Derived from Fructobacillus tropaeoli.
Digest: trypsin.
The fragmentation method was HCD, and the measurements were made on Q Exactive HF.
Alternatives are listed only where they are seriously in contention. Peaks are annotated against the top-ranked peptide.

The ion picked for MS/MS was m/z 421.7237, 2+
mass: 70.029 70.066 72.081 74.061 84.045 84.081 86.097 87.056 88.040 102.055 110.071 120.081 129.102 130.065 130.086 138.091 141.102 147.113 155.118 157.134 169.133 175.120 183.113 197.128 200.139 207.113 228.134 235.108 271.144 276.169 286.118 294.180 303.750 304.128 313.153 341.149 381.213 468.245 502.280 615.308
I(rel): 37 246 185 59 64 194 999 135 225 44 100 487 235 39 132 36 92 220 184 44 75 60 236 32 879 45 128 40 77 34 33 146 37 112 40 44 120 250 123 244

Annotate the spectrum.
  147.113 y1 +K
  294.180 y2 +F
  381.213 y3 +S
  468.245 y4 +S
  615.308 y5 +F
  228.134 b2 +NL
  129.102 y1-H2O
  130.086 y1-NH3
  276.169 y2-H2O
  87.056 a1
  200.139 a2
  207.113 int(FS-CO)
  235.108 int(FS)
  84.081 immonium K-NH3
  86.097 immonium L/I
  120.081 immonium F

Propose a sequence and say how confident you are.
NLFSSFK - 99%

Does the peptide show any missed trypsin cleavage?
There are none.